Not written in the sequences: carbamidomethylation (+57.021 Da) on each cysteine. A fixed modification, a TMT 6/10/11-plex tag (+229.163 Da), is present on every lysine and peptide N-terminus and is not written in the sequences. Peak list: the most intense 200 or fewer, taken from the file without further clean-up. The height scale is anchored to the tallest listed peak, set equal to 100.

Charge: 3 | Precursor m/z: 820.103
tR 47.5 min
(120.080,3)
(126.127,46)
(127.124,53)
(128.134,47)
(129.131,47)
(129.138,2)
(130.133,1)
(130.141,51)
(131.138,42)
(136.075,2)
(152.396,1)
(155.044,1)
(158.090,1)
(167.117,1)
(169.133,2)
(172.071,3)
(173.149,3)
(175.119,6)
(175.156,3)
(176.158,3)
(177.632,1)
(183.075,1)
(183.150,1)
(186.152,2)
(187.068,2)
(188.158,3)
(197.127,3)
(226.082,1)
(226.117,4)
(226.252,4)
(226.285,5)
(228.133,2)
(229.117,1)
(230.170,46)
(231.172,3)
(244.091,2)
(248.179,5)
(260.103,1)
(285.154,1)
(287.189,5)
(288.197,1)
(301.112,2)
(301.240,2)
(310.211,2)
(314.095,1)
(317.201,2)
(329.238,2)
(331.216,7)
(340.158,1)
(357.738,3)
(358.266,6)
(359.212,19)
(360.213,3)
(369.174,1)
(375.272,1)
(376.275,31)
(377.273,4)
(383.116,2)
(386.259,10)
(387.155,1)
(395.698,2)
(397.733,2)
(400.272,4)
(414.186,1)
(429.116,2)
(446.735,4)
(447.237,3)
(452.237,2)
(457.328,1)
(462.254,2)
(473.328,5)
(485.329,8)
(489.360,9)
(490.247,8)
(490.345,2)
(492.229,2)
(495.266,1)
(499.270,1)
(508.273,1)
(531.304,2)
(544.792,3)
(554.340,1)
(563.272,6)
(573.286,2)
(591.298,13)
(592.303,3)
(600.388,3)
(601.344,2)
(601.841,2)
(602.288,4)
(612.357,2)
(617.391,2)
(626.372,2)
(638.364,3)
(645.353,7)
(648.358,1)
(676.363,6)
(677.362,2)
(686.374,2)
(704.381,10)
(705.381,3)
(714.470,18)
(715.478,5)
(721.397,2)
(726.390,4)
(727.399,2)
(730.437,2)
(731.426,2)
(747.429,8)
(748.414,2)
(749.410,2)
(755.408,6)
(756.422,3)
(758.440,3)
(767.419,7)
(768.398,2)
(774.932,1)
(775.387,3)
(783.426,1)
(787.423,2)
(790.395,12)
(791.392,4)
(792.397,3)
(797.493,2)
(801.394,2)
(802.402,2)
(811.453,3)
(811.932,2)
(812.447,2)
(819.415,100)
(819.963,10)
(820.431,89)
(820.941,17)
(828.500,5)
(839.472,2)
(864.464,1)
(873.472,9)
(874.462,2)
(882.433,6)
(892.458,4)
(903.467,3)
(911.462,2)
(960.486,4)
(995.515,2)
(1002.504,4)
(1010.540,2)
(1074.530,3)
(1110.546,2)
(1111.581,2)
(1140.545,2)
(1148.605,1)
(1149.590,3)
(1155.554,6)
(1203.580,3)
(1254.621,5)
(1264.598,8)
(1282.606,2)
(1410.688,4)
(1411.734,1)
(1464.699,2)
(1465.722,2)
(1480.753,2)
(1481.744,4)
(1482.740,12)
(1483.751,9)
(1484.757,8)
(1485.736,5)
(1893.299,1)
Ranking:
* DM(ox)ALNIGNEIDAQNPQIK (confident)
Mods: oxidation on M2
Formula: C99[13C]8H178N26[15N]2O35S
Calculated monoisotopic mass: 2457.2939 Da
Backbone bonds with an ion: 12 of 17
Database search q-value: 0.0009
Observed mass: 2457.287 Da
Labelled peaks: 127.124 -> reporter; 130.141 -> reporter; 129.131 -> reporter; 128.134 -> reporter; 126.127 -> reporter; 230.170 -> tag ion; 131.138 -> reporter; 376.275 -> y1; 714.470 -> y4; 790.395 -> b5; 489.360 -> y2; 676.363 -> b4; 358.266 -> y1-H2O; 563.272 -> b3; 715.478 -> y4 isotope; 828.500 -> y5; 1485.736 -> b12-NH3; 791.392 -> b5 isotope; 960.486 -> b7; 357.738 -> y4++; 1074.530 -> b8; 231.172 -> tag ion isotope; 1203.580 -> b9; 600.388 -> y3-NH3; 903.467 -> b6; 792.397 -> b5 2nd isotope; 301.112 -> GNE internal; 129.138 -> reporter; 1010.540 -> b8-CH4SO; 317.201 -> a1; 612.357 -> b4-CH4SO; 492.229 -> b2; 677.362 -> b4 isotope; 285.154 -> NIG internal; 499.270 -> b3-CH4SO; 648.358 -> a4; 130.133 -> reporter; 340.158 -> QNP internal

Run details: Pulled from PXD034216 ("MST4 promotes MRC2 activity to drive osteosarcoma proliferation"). The biological material was derived from Homo sapiens. Experimental condition: strain: SaOS-2; material: osteosarcoma cells; tmt mix: MST4 overexpression and empty vector control, three replicates each. The sample was digested using trypsin. Recorded with HCD fragmentation (instrument: Orbitrap Fusion).